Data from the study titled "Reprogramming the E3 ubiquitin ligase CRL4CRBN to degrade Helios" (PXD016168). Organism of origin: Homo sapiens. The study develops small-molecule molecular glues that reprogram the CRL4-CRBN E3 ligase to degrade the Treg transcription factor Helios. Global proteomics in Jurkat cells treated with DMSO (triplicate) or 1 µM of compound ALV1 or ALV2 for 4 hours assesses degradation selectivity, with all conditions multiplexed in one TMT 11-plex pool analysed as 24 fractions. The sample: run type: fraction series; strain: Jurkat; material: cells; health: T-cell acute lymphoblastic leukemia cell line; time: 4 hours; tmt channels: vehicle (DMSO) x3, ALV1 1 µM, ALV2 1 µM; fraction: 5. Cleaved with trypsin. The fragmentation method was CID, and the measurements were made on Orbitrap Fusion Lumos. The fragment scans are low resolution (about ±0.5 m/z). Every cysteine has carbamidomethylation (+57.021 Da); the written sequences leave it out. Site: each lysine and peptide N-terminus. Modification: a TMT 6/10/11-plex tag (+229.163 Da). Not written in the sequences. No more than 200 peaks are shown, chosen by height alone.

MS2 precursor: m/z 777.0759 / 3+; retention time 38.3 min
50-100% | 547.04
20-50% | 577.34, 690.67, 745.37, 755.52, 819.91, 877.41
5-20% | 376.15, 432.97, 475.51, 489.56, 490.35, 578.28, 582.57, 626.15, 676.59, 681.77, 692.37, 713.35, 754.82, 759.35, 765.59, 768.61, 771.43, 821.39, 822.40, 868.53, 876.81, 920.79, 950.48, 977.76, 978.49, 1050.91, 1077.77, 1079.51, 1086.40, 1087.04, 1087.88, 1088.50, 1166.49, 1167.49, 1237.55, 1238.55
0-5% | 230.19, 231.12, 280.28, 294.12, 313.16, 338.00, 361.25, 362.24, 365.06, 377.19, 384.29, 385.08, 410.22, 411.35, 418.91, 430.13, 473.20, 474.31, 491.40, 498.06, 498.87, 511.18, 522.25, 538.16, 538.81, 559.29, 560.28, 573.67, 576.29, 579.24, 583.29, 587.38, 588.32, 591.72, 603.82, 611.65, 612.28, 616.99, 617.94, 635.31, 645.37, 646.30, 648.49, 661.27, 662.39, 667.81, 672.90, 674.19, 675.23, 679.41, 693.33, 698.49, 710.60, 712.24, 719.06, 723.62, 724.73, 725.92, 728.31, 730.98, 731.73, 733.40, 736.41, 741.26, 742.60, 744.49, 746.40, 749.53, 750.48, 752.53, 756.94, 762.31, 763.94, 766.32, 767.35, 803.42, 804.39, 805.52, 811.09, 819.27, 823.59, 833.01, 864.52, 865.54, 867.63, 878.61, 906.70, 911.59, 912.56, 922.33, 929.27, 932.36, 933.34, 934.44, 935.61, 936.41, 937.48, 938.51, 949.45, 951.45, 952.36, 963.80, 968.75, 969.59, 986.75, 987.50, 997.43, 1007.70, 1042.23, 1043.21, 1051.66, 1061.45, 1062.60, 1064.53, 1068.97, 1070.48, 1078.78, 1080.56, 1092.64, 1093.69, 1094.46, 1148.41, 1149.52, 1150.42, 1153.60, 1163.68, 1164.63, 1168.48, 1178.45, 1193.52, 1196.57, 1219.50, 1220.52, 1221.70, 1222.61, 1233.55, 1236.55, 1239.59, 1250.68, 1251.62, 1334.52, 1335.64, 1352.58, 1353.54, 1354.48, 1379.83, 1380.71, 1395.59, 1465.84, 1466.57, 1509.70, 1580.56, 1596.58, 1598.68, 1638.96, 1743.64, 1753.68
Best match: KYNLDASEEEDSNK
Confidence in the match: confident, 99%
Lower-ranked matches: none
Modified residues: only the fixed ones | Formula: C91[13C]12H164N21[15N]3O36 | Mass error: +0.2 ppm | Intensity explained: 51% | Cleavages seen: 10 of 13 | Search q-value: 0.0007 | Protein match: Zinc finger Ran-binding domain-containing protein 2 (ZRANB2, O95218) | Precursor neutral mass: 2328.206 Da | Specificity: one end was not made by the enzyme | Order taken from the database: Y2-L4, N13-K14
Annotation:
m/z 376.15: y1 or b2++
m/z 490.35: y2
m/z 491.40: y2 isotope
m/z 547.04: b5++
m/z 560.28: y3-NH3
m/z 577.34: y3
m/z 578.28: y3 isotope
m/z 582.57: b6++
m/z 587.38: b1
m/z 588.32: b1 isotope
m/z 626.15: b7++
m/z 690.67: b8++
m/z 692.37: y4
m/z 693.33: y4 isotope
m/z 754.82: b9++
m/z 803.42: y5-H2O
m/z 819.91: b10++
m/z 821.39: y5
m/z 822.40: y5 isotope
m/z 877.41: b11++
m/z 920.79: b12++
m/z 932.36: y6-H2O
m/z 933.34: y6-H2O isotope
m/z 950.48: y6
m/z 951.45: y6 isotope
m/z 1079.51: y7
m/z 1080.56: y7 isotope
m/z 1092.64: b5
m/z 1163.68: b6
m/z 1164.63: b6 isotope
m/z 1166.49: y8
m/z 1220.52: y9-NH3
m/z 1221.70: y9-NH3 isotope
m/z 1237.55: y9
m/z 1352.58: y10